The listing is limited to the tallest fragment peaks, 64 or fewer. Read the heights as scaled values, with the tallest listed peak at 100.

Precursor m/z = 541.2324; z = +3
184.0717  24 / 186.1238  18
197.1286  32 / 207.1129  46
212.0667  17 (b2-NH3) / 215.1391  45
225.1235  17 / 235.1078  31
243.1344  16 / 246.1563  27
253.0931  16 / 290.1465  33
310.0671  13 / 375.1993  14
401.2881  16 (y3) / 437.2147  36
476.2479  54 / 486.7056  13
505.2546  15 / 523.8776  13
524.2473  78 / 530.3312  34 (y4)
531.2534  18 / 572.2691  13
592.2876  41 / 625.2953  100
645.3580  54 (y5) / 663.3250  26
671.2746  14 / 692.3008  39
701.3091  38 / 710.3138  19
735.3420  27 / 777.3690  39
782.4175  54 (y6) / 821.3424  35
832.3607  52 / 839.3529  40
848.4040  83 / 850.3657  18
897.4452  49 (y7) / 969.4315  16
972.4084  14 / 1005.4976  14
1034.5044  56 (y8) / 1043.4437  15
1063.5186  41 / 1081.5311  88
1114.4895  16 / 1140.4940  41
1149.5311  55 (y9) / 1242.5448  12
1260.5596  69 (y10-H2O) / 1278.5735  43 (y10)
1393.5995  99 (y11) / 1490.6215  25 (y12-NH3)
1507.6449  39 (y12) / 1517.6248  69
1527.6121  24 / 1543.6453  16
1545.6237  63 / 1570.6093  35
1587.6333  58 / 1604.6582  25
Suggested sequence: NNDEDHDHDELLR
P(correct): 99%
Chemical formula: C64H96N22O28
Calculated mass: 1620.6764 Da
Precursor error: -0.7 ppm
Cleavages seen: 10 of 12
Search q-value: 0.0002
Precursor neutral mass: 1620.675 Da

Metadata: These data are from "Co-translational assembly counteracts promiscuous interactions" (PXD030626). Source organism: Saccharomyces cerevisiae. Conditions of this sample: material: affinity pull-down eluate. Enzyme used for proteolysis: trypsin. Recorded on Orbitrap Fusion Lumos. Fragment peaks have been charge-reduced to 1+ wherever their charge could be determined.